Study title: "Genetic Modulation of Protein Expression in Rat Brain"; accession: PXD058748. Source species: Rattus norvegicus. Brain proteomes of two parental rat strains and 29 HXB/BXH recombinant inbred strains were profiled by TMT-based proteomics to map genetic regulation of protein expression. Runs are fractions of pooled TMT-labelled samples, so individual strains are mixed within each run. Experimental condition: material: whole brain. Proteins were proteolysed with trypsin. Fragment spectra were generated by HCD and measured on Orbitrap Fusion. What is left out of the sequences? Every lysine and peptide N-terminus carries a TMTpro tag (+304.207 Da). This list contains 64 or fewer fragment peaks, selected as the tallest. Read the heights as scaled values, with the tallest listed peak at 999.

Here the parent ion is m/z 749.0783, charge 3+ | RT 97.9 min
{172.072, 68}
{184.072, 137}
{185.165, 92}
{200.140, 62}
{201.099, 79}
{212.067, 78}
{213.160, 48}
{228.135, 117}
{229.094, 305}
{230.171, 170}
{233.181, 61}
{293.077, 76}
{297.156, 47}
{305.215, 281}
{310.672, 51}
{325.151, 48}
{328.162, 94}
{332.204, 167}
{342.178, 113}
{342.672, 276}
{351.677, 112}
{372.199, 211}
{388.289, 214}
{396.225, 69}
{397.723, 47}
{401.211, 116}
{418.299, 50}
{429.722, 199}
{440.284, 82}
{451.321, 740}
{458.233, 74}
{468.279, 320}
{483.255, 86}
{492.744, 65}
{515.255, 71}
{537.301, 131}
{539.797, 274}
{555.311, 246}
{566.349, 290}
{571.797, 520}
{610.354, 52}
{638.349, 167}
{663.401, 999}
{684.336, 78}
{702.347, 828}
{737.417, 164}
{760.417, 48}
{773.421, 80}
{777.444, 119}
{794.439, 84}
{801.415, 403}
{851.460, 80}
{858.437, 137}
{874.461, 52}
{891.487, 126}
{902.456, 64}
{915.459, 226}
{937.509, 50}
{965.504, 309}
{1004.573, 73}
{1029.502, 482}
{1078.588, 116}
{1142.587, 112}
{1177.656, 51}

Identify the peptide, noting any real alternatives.
YSM[+15.9949]VGGNLVINNPDK
Conf.: very high, 99%

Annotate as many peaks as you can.
- int(GN), 172.07
- int(LV-CO), 185.17
- int(NL-CO), 200.14
- int(NN-CO), 201.10
- int(LV), 213.16
- int(NL), 228.14
- int(NN), 229.09
- whole tag, 305.22
- int(VGGN), 328.16
- y3++, 332.20
- int(INN), 342.18
- a1+, 440.28
- y1+, 451.32
- b1+, 468.28
- b2-H2O+, 537.30
- b2+, 555.31
- y2+, 566.35
- b3-CH4SO+, 638.35
- y3+, 663.40
- b3-H2O+, 684.34
- b3+, 702.35
- b4-CH4SO+, 737.42
- y4-NH3+, 760.42
- a4+, 773.42
- y4+, 777.44
- b5-CH4SO+, 794.44
- b4+, 801.42
- b6-CH4SO+, 851.46
- b5+, 858.44
- y5-NH3+, 874.46
- y5+, 891.49
- b6+, 915.46
- b7-CH4SO+, 965.50
- y6+, 1004.57
- b7+, 1029.50
- b8-CH4SO+, 1078.59
- b8+, 1142.59
- b9-CH4SO+, 1177.66

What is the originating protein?
Contactin-1 (Cntn1, Q63198), residues 91 to 105.

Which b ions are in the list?
b1, b2, b3, b4, b5, b6, b7 and b8.